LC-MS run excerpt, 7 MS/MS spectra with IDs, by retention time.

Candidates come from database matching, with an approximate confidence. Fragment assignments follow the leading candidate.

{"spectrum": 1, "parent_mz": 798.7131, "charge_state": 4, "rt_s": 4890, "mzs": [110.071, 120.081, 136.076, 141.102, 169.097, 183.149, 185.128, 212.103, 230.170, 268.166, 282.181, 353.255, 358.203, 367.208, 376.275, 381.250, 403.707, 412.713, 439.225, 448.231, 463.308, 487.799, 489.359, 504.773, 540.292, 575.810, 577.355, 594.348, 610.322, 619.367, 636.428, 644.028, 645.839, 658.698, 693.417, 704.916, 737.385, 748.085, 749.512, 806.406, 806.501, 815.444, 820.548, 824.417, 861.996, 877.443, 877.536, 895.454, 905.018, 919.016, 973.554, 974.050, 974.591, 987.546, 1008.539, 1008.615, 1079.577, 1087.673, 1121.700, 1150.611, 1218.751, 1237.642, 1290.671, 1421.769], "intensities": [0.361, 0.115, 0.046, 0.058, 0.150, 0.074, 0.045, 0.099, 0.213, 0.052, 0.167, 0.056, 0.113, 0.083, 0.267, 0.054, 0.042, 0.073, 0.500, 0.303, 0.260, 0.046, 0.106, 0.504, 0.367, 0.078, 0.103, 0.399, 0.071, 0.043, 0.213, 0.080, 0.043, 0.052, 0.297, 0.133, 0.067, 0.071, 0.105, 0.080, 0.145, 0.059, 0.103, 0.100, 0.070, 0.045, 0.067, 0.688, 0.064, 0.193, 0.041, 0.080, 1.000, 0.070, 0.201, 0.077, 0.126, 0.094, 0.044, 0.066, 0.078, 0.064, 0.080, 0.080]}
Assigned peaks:
376.275 y1
489.359 y2
636.428 y3
749.512 y4
820.548 y5
1008.615 y7
1121.700 y8
1218.751 y9
619.367 b3
704.916 b8²⁺
861.996 b11²⁺
919.016 b12²⁺
987.546 b13²⁺
658.698 b13³⁺
268.166 int PLG
110.071 immonium H
120.081 immonium F
230.170 whole tag
Best candidate: (+229.16)-FLEIGK(+229.16)FDLSNNHPLGMAIFLK(+229.16), secure
Precursor mass error: +1.5 ppm
Measured neutral mass: 3190.823 Da
Order not shown by the fragments: F1-E3, I4-D8, L9-N11, G16-M17
Looks chimeric with: (+229.16)-YAIC(+57.02)SALAASALPALVMSK(+229.16)/3 at m/z 799.12, with y2 463.308, b3 577.355, y3 594.348, y4 693.417, b4 737.385, y5 806.501, b5 824.417, y6 877.536, b6 895.454, y7 974.591, b7 1008.539, b8 1079.577, y8 1087.673, b9 1150.611, b10 1237.642, b12 1421.769

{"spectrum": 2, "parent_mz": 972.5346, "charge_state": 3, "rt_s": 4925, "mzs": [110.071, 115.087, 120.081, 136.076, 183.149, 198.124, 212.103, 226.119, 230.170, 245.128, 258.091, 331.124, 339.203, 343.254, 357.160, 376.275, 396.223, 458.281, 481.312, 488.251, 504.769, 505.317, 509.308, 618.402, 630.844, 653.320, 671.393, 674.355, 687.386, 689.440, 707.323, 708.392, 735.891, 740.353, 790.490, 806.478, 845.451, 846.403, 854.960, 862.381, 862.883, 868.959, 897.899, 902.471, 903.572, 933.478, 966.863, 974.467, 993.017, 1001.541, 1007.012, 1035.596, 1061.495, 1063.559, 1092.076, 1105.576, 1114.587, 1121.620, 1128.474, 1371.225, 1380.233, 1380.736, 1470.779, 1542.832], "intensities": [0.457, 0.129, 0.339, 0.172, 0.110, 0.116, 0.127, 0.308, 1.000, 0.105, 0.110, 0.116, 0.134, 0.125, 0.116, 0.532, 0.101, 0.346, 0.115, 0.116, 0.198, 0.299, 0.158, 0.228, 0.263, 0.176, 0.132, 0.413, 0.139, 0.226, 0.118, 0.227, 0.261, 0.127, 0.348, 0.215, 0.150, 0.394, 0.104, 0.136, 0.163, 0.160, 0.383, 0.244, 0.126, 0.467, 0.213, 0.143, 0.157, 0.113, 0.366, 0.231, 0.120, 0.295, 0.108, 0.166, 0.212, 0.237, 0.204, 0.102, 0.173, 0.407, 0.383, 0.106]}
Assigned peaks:
376.275 y1
505.317 y2
618.402 y3
689.440 y4
790.490 y5
903.572 y6
1542.832 y11
1035.596 y14²⁺
1121.620 y16²⁺
343.254 b1
458.281 b2
674.355 b4
846.403 b6
630.844 b8²⁺
687.386 b9²⁺
868.959 b12²⁺
933.478 b13²⁺
1007.012 b14²⁺
1063.559 b15²⁺
1105.576 b16-NH3²⁺
966.863 prec-NH3³⁺
120.081 immonium F
230.170 whole tag
Best candidate: (+229.16)-LDTDGDGK(+229.16)ISFEEFLTAIEK(+229.16), secure
Precursor mass error: +1.2 ppm
Measured neutral mass: 2914.582 Da
Order not shown by the fragments: T3-D4, G5-D6, G7-K8, S10-E12

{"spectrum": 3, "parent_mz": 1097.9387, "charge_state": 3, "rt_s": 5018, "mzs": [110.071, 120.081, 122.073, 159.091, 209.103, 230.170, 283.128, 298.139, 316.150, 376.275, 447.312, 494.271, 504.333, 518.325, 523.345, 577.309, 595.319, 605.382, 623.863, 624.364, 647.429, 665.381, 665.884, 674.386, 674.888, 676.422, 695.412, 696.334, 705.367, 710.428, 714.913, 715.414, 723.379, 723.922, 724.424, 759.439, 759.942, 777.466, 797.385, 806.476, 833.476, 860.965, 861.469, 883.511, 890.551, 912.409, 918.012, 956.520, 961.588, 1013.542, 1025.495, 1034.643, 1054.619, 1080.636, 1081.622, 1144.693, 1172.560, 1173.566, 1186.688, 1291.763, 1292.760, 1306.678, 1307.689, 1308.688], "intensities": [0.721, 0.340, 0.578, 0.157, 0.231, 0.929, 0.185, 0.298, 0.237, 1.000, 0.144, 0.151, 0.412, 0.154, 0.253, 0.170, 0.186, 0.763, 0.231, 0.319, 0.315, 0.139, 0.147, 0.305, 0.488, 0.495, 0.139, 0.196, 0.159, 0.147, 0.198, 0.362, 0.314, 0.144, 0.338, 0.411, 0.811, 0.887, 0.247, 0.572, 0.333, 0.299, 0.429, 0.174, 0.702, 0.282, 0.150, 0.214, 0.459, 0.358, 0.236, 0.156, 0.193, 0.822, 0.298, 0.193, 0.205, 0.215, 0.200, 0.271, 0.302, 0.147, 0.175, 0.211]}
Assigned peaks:
376.275 y1
447.312 y2
647.429 y4
1186.688 y9
1144.693 b9
1291.763 b10
714.913 b11²⁺
860.965 b13²⁺
110.071 immonium H
120.081 immonium F
230.170 whole tag
861.469 b13²⁺ 13C
1292.760 b10 13C
Best candidate: (+229.16)-LGLALNFSVFHYEIANSPEEAISLAK(+229.16), probable
Precursor mass error: -0.4 ppm
Measured neutral mass: 3290.794 Da
Order not shown by the fragments: L1-V9, Y12-E13, I14-S17, P18-I22, S23-L24

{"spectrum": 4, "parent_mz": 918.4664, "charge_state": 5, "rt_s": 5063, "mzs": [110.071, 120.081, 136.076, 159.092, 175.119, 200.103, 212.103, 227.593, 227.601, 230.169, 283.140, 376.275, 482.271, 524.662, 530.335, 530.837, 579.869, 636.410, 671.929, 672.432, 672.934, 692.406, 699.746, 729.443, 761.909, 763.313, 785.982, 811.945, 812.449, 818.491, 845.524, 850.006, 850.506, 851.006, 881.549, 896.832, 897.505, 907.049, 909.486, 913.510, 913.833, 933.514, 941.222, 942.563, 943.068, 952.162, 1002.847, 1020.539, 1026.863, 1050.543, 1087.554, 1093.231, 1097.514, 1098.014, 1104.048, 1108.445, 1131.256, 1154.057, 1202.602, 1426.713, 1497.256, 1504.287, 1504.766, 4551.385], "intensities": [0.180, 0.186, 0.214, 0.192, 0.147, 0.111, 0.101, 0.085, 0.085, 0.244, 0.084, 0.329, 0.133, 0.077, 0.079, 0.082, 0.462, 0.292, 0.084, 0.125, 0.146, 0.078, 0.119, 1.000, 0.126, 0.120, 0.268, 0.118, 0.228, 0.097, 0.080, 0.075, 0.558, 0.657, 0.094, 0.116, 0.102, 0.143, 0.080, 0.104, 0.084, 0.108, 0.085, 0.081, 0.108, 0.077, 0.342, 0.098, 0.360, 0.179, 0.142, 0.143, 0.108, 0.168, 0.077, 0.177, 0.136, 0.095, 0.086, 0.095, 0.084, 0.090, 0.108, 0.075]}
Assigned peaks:
376.275 y1
845.524 y5
812.449 y12²⁺
933.514 y14²⁺
763.313 b4
1108.445 b7
1097.514 b14²⁺
1154.057 b15²⁺
110.071 immonium H
159.092 immonium W
230.169 whole tag
1098.014 b14²⁺ 13C
Best candidate: (+229.16)-EC(+57.02)EDVMDWINDK(+229.16)EAIVTSEELGQDLEHVEVLQK(+229.16), probable
Precursor mass error: -0.3 ppm
Measured neutral mass: 4587.296 Da
Order not shown by the fragments: E1-D4, V5-D7, W8-A14, V16-E19, E20-L21, G22-V28, E29-Q32

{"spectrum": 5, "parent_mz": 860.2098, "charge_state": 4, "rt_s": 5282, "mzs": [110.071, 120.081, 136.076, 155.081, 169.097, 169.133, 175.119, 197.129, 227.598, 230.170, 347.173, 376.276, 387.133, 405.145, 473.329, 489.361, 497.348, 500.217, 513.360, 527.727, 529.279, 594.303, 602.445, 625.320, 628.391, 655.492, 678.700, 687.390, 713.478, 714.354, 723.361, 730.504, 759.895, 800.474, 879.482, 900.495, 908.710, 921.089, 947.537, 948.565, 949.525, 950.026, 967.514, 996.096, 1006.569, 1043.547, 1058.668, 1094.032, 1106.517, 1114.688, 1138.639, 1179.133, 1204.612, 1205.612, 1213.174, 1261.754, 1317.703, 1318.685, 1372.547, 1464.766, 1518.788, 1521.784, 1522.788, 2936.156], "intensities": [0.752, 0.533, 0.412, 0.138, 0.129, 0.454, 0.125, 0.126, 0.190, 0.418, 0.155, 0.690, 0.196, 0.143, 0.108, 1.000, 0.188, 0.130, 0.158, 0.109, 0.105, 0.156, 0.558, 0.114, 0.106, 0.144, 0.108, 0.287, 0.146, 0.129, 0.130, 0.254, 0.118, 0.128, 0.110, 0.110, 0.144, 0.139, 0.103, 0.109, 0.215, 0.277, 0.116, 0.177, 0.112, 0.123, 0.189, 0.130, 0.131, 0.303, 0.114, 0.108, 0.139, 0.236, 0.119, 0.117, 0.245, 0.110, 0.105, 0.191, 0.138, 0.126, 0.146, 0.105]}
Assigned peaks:
376.276 y1
489.361 y2
497.348 y4²⁺
628.391 y6²⁺
949.525 y12²⁺
1106.517 b7
714.354 b10²⁺
110.071 immonium H
120.081 immonium F
136.076 immonium Y
230.170 whole tag
950.026 y12²⁺ 13C
Best candidate: (+229.16)-GYC(+57.02)FVSYLAHLVGDQDQFDK(+229.16)FLK(+229.16), probable
Precursor mass error: +0.1 ppm
Measured neutral mass: 3436.810 Da
Order not shown by the fragments: G1-Y7, L8-H10, V12-Q17, F18-D19, K20-F21

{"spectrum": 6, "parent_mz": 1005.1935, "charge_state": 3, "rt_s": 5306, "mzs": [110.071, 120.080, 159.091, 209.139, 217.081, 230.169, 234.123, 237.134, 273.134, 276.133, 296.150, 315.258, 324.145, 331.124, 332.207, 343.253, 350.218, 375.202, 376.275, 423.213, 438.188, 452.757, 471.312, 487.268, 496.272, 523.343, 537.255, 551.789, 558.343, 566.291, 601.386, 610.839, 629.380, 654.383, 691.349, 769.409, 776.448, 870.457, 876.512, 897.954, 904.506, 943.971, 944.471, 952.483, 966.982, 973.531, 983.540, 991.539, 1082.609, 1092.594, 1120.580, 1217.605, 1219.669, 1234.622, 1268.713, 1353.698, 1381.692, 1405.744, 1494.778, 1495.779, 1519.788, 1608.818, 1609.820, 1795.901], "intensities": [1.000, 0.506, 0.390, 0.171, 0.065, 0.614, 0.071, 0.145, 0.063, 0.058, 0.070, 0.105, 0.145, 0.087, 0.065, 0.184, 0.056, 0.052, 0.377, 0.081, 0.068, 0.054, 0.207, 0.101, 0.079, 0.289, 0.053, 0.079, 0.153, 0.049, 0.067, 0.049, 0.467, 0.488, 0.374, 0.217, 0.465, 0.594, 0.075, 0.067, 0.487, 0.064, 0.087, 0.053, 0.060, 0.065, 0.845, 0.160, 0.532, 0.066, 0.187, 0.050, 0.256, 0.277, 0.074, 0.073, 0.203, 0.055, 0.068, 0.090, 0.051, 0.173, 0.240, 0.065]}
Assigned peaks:
376.275 y1
523.343 y2
654.383 y3
769.409 y4
870.457 y5
983.540 y6
1082.609 y7
1219.669 y8
1405.744 y9
1519.788 y10
343.253 b1
471.312 b2
558.343 b3
629.380 b4
776.448 b5
904.506 b6
991.539 b7
1120.580 b8
1234.622 b9
1381.692 b10
1494.778 b11
1608.818 b12
973.531 b7-H2O
1217.605 b9-NH3
315.258 a1
601.386 a4
876.512 a6
1353.698 a10
209.139 int HV-CO
217.081 int SE
237.134 int HV
276.133 int FQ
296.150 int WH-CO
324.145 int WH
331.124 int SEN
350.218 int HVI
375.202 int NFL
423.213 int WHV
438.188 int NWH
537.255 int NWHV
110.071 immonium H
120.080 immonium F
159.091 immonium W
230.169 whole tag
1495.779 b11 13C
1609.820 b12 13C
Best candidate: (+229.16)-LQSAFQSENFLNWHVITDMFK(+229.16), secure
Precursor mass error: +0.4 ppm
Measured neutral mass: 3012.559 Da
Order not shown by the fragments: none

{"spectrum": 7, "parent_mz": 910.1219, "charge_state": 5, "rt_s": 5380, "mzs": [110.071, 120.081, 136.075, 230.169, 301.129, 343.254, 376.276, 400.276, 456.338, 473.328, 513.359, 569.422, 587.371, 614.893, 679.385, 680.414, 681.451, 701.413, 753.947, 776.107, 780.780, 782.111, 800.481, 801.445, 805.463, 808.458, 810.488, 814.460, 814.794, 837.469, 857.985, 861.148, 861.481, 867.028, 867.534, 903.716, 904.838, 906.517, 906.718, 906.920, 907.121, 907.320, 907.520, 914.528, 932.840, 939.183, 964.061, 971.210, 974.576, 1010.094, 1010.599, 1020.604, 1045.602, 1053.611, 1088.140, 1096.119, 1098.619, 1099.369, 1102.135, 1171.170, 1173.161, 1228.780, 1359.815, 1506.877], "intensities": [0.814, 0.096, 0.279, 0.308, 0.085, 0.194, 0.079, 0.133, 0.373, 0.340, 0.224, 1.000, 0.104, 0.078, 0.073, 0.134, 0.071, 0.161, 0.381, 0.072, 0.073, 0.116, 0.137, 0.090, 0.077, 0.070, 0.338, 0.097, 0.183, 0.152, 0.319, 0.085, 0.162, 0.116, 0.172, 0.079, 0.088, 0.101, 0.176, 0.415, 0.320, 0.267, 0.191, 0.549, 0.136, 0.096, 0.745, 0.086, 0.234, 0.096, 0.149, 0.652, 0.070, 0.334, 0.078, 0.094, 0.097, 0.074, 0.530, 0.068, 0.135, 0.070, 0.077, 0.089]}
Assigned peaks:
376.276 y1
473.328 y2
587.371 y3
701.413 y4
800.481 y5
1228.780 y7
614.893 y7²⁺
1359.815 y8
680.414 y8²⁺
1506.877 y9
753.947 y9²⁺
810.488 y10²⁺
867.028 y11²⁺
974.576 y13²⁺
1010.094 y14²⁺
1053.611 y15²⁺
782.111 y17³⁺
400.276 b2
513.359 b3
681.451 b5
679.385 b10²⁺
801.445 b12²⁺
857.985 b13²⁺
914.528 b14²⁺
964.061 b15²⁺
1020.604 b16²⁺
1102.135 b17²⁺
780.780 b18³⁺
814.460 b19³⁺
906.517 prec-H2O⁵⁺
906.718 prec-NH3⁵⁺
301.129 int YH
110.071 immonium H
120.081 immonium F
136.075 immonium Y
230.169 whole tag
814.794 b19³⁺ 13C
867.534 y11²⁺ 13C
906.920 prec-NH3⁵⁺ 13C
907.121 prec-NH3⁵⁺ 13C2
907.320 prec-NH3⁵⁺ 13C3
1010.599 y14²⁺ 13C
Best candidate: (+229.16)-AVLPAVC(+57.02)FNRPFLIVIYHTSAQSILFMAK(+229.16)VNNPK(+229.16), secure
Precursor mass error: +0.0 ppm
Measured neutral mass: 4545.573 Da
Order not shown by the fragments: A1-V2, P4-A5, V6-R10, P11-F12, Q22-S23, A28-K29

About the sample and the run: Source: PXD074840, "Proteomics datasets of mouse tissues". Sample origin: Mus musculus. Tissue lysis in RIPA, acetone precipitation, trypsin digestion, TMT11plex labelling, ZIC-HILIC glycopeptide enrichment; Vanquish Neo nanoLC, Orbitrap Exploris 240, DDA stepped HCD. Recorded for this sample: strain: C57BL/6N; sex: male and female mixed in TMT set. Peptides were produced with trypsin as the protease. Data were collected with HCD fragmentation on Orbitrap Exploris 240.